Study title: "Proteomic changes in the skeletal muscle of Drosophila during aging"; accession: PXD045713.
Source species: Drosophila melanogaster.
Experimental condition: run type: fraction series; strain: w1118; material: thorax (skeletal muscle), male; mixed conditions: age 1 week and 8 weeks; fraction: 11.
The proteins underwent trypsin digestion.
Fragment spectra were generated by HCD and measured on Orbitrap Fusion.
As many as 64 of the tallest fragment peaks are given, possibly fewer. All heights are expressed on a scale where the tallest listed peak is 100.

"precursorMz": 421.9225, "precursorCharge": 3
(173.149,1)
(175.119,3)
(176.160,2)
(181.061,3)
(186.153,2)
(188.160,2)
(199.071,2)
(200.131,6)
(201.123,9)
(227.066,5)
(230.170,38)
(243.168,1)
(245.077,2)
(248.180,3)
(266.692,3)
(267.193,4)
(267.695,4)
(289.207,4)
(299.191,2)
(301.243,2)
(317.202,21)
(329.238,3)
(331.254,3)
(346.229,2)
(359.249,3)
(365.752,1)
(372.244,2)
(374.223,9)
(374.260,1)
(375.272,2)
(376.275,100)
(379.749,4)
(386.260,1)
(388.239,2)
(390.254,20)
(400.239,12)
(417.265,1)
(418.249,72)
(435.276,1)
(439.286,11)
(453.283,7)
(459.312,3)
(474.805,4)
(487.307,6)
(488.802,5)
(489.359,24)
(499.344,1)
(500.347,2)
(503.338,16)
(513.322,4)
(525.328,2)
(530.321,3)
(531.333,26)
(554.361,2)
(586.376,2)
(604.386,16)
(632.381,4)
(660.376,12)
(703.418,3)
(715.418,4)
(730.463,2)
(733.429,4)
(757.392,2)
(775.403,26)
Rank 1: [TMT6plex]-STIEDIK[TMT6plex] (confidence 50%) / [TMT6plex]-STLEDIK[TMT6plex] (confidence 50%)
Neutral mass: 1262.746 Da
Identified fragments under the best match: 227.066 (int(ED-H2O)), 230.170 (tag ion), 245.077 (int(ED)), 289.207 (a1), 317.202 (b1), 359.249 (y1-NH3), 376.275 (y1), 390.254 (a2), 400.239 (b2-H2O), 418.249 (b2), 489.359 (y2), 503.338 (a3), 513.322 (b3-H2O), 531.333 (b3), 586.376 (y3-H2O), 604.386 (y3), 632.381 (parent(2+)), 660.376 (b4), 715.418 (y4-H2O), 733.429 (y4), 757.392 (b5-H2O), 775.403 (b5)